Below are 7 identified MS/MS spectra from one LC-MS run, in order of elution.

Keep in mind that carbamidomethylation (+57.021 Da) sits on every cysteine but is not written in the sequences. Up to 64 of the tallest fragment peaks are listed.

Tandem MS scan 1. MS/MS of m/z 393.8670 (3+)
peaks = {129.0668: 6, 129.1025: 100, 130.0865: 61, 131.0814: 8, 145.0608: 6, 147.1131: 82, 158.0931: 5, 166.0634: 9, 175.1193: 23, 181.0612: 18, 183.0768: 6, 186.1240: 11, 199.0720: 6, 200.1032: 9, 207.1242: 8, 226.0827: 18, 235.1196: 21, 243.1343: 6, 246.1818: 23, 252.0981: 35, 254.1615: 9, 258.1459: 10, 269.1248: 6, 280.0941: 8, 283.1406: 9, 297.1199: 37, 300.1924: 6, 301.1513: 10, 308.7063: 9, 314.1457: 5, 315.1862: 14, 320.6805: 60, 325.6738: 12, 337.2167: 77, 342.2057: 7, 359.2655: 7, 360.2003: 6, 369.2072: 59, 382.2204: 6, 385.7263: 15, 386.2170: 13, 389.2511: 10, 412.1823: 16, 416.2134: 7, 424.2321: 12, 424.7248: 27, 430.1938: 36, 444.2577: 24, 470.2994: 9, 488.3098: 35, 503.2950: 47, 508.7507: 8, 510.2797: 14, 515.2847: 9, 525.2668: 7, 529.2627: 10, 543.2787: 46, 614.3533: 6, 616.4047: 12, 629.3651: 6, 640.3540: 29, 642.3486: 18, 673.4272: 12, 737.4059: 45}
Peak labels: 158.0931 -> y1-NH3 | 175.1193 -> y1 | 186.1240 -> y3-H2O++ | 226.0827 -> b2-H2O | 297.1199 -> b3-H2O | 314.1457 -> internal-NAQ | 320.6805 -> y5++ | 360.2003 -> y6-H2O++ | 369.2072 -> y6++ | 389.2511 -> y3 | 424.2321 -> y7-H2O++ | 424.7248 -> y7-NH3++ | 503.2950 -> y4 | 640.3540 -> y5 | 737.4059 -> y6
Leading candidate: ENAQPHNTIR
Posterior probability: 0.99
Other candidates: nothing close
Precursor error: -0.1 ppm
Bond coverage: 5 of 9
Source protein: protein-glutamine gamma-glutamyltransferase (A0A8R2R716)
Observed mass: 1178.579 Da
Probably mixed in: DGKEIVK, charge 2, m/z 394.73; its peaks: 147.1131 -> y1 | 246.1818 -> y2 | 301.1513 -> b3 | 359.2655 -> y3 | 430.1938 -> b4 | 488.3098 -> y4 | 543.2787 -> b5 | 616.4047 -> y5 | 642.3486 -> b6 | 673.4272 -> y6

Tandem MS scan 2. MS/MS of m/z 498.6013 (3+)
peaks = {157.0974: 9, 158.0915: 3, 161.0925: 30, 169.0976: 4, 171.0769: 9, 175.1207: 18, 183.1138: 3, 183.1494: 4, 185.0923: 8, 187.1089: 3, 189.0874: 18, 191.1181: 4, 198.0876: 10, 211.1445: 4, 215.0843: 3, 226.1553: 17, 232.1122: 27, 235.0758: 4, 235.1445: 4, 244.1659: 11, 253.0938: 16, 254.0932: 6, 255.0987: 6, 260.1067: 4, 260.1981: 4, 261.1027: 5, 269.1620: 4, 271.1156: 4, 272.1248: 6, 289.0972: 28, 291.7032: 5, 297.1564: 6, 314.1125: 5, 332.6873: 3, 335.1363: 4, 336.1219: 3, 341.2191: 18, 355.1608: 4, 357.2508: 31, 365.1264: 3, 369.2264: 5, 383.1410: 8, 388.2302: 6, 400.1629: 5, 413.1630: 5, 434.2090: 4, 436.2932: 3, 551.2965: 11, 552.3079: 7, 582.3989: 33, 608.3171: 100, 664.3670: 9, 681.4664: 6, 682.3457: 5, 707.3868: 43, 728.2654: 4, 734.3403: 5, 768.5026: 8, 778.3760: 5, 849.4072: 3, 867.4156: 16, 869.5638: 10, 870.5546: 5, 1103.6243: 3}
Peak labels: 161.0925 -> a2 | 171.0769 -> b2-H2O | 189.0874 -> b2 | 260.1981 -> y2 | 272.1248 -> b3-H2O | 291.7032 -> y5++ | 336.1219 -> internal-TSM[Oxidation] | 357.2508 -> y3 | 436.2932 -> internal-PKPL | 552.3079 -> y10++ | 582.3989 -> y5 | 681.4664 -> y6 | 768.5026 -> y7 | 1103.6243 -> y10
Leading candidate: TSTTSM[Oxidation]TSVPKPLK
Posterior probability: 0.99
Other candidates: nothing close
Precursor error: +0.9 ppm
Bond coverage: 7 of 13
Source protein: 26S proteasome non-ATPase regulatory subunit 2 (A0A8R1WNQ0)
Observed mass: 1492.782 Da

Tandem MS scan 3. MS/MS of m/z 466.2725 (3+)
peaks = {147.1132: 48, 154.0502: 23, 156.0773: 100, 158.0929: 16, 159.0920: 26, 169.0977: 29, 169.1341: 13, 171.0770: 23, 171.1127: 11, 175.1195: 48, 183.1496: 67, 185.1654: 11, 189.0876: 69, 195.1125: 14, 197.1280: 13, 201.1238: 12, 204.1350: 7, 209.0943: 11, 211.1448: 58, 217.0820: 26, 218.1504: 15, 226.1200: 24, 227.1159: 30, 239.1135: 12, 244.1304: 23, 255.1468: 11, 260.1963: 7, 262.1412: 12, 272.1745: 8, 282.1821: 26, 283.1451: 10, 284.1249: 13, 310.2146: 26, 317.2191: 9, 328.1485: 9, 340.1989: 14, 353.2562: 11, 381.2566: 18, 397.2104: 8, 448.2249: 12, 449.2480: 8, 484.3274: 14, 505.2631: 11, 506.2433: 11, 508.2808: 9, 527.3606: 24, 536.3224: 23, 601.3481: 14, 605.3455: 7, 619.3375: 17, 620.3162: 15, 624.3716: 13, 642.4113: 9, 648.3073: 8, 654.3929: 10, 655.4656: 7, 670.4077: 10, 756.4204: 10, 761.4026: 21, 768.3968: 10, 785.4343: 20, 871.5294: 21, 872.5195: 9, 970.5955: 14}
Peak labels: 147.1132 -> y1 | 189.0876 -> a2 | 201.1238 -> y2-NH3 | 217.0820 -> b2 | 218.1504 -> y2 | 317.2191 -> y3 | 508.2808 -> b5-H2O | 527.3606 -> y5 | 871.5294 -> y8 | 970.5955 -> y9
Leading candidate: SEPLVTDKPIVAK
Posterior probability: 0.99
Other candidates: nothing close
Precursor error: -1.2 ppm
Bond coverage: 7 of 12
Observed mass: 1395.796 Da

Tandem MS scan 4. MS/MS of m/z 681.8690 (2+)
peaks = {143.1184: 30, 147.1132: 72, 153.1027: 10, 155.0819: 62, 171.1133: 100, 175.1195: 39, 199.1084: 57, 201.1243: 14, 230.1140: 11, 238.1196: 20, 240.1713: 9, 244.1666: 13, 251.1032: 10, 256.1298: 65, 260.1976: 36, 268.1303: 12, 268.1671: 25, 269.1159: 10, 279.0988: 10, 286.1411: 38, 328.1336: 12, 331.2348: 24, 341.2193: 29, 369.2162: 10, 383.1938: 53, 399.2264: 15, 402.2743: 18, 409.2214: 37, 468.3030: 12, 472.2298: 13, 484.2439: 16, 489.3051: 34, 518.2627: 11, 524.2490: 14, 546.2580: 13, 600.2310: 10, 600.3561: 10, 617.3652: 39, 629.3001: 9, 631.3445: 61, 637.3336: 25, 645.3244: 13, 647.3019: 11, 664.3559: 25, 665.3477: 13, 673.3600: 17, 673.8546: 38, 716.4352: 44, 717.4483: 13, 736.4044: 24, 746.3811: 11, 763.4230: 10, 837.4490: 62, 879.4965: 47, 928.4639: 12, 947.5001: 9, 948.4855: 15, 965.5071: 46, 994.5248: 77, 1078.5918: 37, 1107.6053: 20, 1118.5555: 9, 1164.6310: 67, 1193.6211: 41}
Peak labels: 147.1132 -> y1 | 155.0819 -> internal-PG | 171.1133 -> a2 | 199.1084 -> b2 | 230.1140 -> internal-SAA | 238.1196 -> b3-H2O | 251.1032 -> internal-DY-CO | 256.1298 -> b3 | 260.1976 -> y2 | 268.1671 -> internal-PGL | 279.0988 -> internal-DY | 286.1411 -> internal-GLD | 331.2348 -> y3 | 341.2193 -> a4 | 369.2162 -> b4 | 383.1938 -> internal-PGLD | 402.2743 -> y4 | 484.2439 -> b5 | 489.3051 -> y5 | 546.2580 -> internal-PGLDY | 617.3652 -> y6 | 629.3001 -> b6-H2O | 631.3445 -> y12++ | 645.3244 -> internal-PGLDYV | 647.3019 -> b6 | 673.3600 -> precursor-NH3++ | 716.4352 -> y7 | 746.3811 -> b7 | 879.4965 -> y8 | 994.5248 -> y9 | 1107.6053 -> y10 | 1164.6310 -> y11
Leading candidate: TPGLDYVQSAALK
Posterior probability: 0.99
Other candidates: nothing close
Precursor error: +3.2 ppm
Bond coverage: 12 of 12
Observed mass: 1361.723 Da

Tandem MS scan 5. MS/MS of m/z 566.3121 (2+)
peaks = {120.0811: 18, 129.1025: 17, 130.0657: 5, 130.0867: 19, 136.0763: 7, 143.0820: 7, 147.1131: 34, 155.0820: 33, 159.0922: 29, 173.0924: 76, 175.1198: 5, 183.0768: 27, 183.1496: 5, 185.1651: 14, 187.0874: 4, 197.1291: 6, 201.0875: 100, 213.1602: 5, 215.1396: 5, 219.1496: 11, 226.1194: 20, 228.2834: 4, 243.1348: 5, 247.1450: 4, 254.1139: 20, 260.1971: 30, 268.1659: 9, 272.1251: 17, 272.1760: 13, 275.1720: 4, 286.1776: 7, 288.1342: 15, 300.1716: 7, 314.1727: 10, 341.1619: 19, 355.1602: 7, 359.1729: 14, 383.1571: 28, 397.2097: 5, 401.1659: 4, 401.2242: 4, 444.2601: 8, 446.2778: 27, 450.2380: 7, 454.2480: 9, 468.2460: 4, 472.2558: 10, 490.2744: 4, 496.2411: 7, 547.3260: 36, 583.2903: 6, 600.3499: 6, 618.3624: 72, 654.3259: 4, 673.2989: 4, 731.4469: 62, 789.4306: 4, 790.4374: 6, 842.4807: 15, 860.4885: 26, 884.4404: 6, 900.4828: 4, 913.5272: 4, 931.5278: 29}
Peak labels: 129.1025 -> y1-H2O | 130.0867 -> y1-NH3 | 143.0820 -> internal-AA | 147.1131 -> y1 | 159.0922 -> imm(W) | 173.0924 -> a2 | 183.0768 -> b2-H2O | 201.0875 -> b2 | 215.1396 -> internal-EL-CO | 243.1348 -> internal-EL | 254.1139 -> b3-H2O | 260.1971 -> y2 | 268.1659 -> internal-LAT-H2O | 272.1251 -> b3 | 272.1760 -> internal-WI-CO | 286.1776 -> internal-LAT | 288.1342 -> internal-TW | 300.1716 -> internal-WI | 314.1727 -> internal-AEL | 341.1619 -> internal-ATW-H2O | 359.1729 -> internal-ATW | 383.1571 -> b4-H2O | 401.1659 -> b4 | 446.2778 -> y3 | 472.2558 -> internal-LATW | 496.2411 -> b5-H2O | 547.3260 -> y4 | 600.3499 -> y5-H2O | 618.3624 -> y5 | 731.4469 -> y6 | 842.4807 -> y7-H2O | 860.4885 -> y7 | 931.5278 -> y8
Leading candidate: EAAELATWIK
Posterior probability: 0.90
Other candidates: nothing close
Precursor error: +11.0 ppm
Bond coverage: 8 of 9
Observed mass: 1130.610 Da

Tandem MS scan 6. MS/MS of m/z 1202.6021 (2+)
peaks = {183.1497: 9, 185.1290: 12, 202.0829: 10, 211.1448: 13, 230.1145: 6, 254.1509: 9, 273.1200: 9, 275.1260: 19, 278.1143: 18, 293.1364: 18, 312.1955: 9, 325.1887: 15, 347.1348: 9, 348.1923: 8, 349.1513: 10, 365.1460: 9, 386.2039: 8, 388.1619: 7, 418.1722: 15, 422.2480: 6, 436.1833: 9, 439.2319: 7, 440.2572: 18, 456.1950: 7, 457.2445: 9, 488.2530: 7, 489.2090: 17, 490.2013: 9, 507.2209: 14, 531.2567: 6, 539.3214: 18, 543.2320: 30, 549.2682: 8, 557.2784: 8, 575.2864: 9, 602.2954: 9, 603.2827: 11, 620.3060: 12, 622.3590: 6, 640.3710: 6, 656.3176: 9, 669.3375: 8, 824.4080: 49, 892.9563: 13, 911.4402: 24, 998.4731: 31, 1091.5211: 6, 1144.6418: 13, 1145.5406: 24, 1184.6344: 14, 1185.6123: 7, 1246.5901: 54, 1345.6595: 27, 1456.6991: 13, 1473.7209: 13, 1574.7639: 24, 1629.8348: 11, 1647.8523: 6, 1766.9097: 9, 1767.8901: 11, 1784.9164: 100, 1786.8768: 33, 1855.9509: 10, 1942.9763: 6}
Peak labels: 183.1497 -> internal-PL-CO | 185.1290 -> b2 | 202.0829 -> internal-NS | 211.1448 -> internal-PL | 230.1145 -> internal-TQ | 273.1200 -> internal-NSA | 275.1260 -> y2-H2O | 278.1143 -> internal-YN | 293.1364 -> y2 | 312.1955 -> internal-PLT | 347.1348 -> internal-YNS-H2O | 348.1923 -> b3 | 349.1513 -> internal-AYN | 365.1460 -> internal-YNS | 388.1619 -> internal-SYH | 436.1833 -> internal-AYNS | 531.2567 -> b5-H2O | 539.3214 -> internal-PLTQV | 543.2320 -> y4 | 549.2682 -> b5 | 602.2954 -> b6-H2O | 603.2827 -> b6-NH3 | 620.3060 -> b6 | 640.3710 -> internal-PLTQVT | 656.3176 -> y5 | 669.3375 -> internal-PAISYH | 824.4080 -> y7 | 892.9563 -> y16++ | 911.4402 -> y8 | 998.4731 -> y9 | 1145.5406 -> y10 | 1246.5901 -> y11 | 1345.6595 -> y12 | 1456.6991 -> y13-NH3 | 1473.7209 -> y13 | 1574.7639 -> y14 | 1767.8901 -> y16-NH3 | 1784.9164 -> y16 | 1855.9509 -> y17 | 1942.9763 -> y18
Leading candidate: IAYNSAPLTQVTFSSPAISYHH
Posterior probability: 0.99
Other candidates: nothing close
Precursor error: +1.6 ppm
Bond coverage: 16 of 21
Observed mass: 2403.190 Da

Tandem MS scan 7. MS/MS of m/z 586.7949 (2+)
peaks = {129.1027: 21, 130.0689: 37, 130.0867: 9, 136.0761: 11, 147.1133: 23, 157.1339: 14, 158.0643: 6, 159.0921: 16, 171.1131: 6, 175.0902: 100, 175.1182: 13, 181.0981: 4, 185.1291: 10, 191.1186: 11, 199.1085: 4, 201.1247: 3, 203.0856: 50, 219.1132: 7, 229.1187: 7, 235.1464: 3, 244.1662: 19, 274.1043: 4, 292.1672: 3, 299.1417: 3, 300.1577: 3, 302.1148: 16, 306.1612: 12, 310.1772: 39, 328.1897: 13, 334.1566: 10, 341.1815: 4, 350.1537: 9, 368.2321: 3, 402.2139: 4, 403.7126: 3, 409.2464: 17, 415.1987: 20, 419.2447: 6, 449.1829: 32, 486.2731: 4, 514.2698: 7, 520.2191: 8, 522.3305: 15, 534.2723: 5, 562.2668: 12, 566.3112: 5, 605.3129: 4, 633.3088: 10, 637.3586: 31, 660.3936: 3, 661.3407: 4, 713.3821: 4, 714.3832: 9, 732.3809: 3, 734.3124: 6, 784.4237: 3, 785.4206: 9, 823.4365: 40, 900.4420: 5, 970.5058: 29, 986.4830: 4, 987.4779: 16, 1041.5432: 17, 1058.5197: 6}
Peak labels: 129.1027 -> y1-H2O | 130.0867 -> y1-NH3 | 136.0761 -> imm(Y) | 147.1133 -> y1 | 159.0921 -> imm(W) | 175.0902 -> a2 | 191.1186 -> internal-AF-CO | 201.1247 -> internal-DL-CO | 203.0856 -> b2 | 219.1132 -> internal-AF | 229.1187 -> internal-DL | 292.1672 -> y2-H2O | 302.1148 -> internal-WD | 306.1612 -> internal-FW-CO | 310.1772 -> y2 | 328.1897 -> internal-DLV | 334.1566 -> internal-FW | 350.1537 -> b3 | 403.7126 -> y6-NH3++ | 409.2464 -> y3 | 415.1987 -> internal-WDL | 449.1829 -> internal-FWD | 514.2698 -> internal-WDLV | 520.2191 -> internal-AFWD | 522.3305 -> y4 | 562.2668 -> internal-FWDL | 637.3586 -> y5 | 823.4365 -> y6 | 970.5058 -> y7 | 1041.5432 -> y8
Leading candidate: MAFWDLVYK
Posterior probability: 0.99
Other candidates: nothing close
Precursor error: +1.4 ppm
Bond coverage: 8 of 8
Source protein: Carboxylic ester hydrolase (A0A8R2G9B8)
Observed mass: 1171.575 Da

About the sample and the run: Taxon: Bombyx mori. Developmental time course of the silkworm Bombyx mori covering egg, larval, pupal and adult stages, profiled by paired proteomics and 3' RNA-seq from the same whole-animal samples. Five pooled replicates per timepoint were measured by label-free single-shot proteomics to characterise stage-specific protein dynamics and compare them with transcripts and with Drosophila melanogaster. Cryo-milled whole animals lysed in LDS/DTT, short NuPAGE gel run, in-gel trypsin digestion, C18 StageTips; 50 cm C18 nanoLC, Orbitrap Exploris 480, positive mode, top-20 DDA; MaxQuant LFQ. Conditions of this sample: material: whole animal; time: pupa, day 3 post-pupation; stage: pupa. For digestion, trypsin was used. Acquisition: HCD on Orbitrap Exploris 480.